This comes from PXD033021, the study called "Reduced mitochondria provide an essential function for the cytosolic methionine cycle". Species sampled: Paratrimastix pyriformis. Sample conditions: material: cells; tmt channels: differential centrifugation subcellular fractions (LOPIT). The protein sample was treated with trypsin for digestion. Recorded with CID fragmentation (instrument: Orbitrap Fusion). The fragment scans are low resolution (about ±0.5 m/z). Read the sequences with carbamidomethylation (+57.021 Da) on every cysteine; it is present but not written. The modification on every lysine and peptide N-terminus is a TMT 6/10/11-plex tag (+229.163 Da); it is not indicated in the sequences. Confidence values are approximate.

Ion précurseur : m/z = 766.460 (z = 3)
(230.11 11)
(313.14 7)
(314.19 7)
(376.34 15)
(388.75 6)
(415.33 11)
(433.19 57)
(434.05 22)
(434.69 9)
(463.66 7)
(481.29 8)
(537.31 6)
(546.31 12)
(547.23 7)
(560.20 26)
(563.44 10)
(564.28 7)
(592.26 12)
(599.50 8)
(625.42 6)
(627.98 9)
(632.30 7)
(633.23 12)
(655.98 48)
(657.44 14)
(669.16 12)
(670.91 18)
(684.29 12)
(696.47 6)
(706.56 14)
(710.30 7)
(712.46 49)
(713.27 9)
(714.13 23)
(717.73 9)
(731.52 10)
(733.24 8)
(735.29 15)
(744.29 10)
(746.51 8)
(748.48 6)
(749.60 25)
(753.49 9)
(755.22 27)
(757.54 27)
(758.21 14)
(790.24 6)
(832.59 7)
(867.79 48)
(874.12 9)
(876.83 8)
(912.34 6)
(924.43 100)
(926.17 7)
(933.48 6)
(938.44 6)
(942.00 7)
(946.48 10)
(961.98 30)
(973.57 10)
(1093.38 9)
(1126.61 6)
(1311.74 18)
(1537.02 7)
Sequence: NTILPDGWAILLQSLGK - 0.90
PTMs: only the fixed ones | Explained intensity: 45% | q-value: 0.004 | Protein: Uncharacterized protein (PAPYR_6449, A0ABQ8UHQ2) | Termini: one end was not made by the enzyme | Residues whose order the peaks leave open: N1-W8
Peak annotations: {"y1": 376.34, "y2": 433.19, "y3": 546.31, "y4": 633.23, "b8": 1126.61, "b9 2+": 599.50, "b10 2+": 655.98, "b11 2+": 712.46, "b12": 1537.02, "b16 2+": 961.98, "y2-H2O": 415.33, "y5-NH3": 744.29, "b14-H2O 2+": 867.79, "b15-H2O 2+": 924.43, "y2 isotope": 434.05}